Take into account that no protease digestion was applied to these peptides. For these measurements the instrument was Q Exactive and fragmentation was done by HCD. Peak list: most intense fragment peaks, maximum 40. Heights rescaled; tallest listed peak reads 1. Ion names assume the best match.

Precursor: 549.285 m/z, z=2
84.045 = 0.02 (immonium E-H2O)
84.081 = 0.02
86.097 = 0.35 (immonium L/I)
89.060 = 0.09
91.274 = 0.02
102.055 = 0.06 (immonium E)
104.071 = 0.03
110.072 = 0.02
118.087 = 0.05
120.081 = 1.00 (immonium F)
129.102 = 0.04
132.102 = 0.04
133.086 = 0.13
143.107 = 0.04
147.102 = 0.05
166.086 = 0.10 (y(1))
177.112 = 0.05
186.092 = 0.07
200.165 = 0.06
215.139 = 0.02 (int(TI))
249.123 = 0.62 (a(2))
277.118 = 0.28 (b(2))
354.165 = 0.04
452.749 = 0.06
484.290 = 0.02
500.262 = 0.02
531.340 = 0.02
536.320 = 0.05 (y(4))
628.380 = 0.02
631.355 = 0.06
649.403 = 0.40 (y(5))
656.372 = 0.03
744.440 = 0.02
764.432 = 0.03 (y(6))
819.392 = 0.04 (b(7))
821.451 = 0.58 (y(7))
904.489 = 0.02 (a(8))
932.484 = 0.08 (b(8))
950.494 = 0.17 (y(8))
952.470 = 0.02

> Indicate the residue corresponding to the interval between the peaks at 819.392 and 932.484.
Difference 113.092, in line with leucine or isoleucine (L/I) (residue mass 113.084).

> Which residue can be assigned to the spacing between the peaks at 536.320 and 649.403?
The separation is 113.083, consistent with leucine or isoleucine (L/I) at residue mass 113.084.

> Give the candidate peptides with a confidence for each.
FEGDIRTIF (0.99)

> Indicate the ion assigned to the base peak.
m/z 120.081 represents immonium F, namely the immonium ion of phenylalanine.

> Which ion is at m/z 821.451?
For m/z 821.451, the assignment is y(7): the last 7 residues (GDIRTIF), charge 1+.